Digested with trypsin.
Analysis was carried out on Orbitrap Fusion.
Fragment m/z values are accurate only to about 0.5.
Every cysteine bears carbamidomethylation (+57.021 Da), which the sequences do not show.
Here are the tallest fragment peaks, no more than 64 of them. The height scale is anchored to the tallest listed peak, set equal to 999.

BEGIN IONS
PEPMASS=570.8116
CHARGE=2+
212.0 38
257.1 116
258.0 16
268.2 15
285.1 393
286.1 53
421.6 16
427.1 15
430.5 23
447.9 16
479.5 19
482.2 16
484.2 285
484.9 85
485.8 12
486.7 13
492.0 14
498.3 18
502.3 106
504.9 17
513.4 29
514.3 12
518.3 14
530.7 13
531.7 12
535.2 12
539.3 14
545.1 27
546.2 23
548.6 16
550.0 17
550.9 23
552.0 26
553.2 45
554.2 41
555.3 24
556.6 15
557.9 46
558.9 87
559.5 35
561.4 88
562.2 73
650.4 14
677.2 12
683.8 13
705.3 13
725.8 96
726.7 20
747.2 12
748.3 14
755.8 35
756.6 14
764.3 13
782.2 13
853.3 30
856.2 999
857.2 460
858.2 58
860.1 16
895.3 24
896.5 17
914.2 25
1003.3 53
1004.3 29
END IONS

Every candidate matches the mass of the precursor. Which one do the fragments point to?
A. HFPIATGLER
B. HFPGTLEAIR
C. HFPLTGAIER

HFPGTLEAIR, labeled B.

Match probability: 85%
Annotated peaks:
m/z 856.2: y8
m/z 1003.3: y9
m/z 502.3: y9 2+
m/z 285.1: b2
m/z 853.3: b8
m/z 484.2: b9 2+
m/z 257.1: a2
m/z 561.4: prec-H2O 2+
m/z 857.2: y8 iso1
m/z 1004.3: y9 iso1